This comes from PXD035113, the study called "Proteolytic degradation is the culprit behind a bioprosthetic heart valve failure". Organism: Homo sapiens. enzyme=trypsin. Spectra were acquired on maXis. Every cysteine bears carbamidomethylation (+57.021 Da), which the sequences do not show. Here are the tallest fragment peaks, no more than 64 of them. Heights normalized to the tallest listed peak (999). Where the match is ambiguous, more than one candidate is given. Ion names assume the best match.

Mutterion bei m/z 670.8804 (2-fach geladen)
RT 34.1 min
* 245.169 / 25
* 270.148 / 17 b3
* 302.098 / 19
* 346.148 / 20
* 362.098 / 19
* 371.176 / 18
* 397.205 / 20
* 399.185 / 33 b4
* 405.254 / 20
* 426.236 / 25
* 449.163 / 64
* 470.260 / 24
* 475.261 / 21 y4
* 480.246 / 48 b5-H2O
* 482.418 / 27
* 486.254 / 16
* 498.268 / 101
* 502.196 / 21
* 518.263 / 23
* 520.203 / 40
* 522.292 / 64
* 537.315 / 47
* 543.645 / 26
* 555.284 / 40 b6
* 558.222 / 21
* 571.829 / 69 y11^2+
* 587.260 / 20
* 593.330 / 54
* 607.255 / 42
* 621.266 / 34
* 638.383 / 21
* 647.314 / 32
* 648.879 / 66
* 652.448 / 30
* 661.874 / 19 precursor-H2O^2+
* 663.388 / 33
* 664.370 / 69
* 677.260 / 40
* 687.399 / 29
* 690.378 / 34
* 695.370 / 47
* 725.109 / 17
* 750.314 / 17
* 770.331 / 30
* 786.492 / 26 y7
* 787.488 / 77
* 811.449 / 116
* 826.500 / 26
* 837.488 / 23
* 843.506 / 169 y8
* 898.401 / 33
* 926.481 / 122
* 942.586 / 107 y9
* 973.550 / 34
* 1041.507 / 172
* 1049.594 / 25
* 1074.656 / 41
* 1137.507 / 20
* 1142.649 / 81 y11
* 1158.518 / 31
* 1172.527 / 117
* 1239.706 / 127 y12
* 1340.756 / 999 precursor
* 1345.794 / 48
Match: TPAEVGVLVGKDR (very strong, 99%)
Formula: C58H101N17O19
Matched intensity: 45%
Species: Homo sapiens
Order not fixed by the main ion series: V7-V9, G10-R13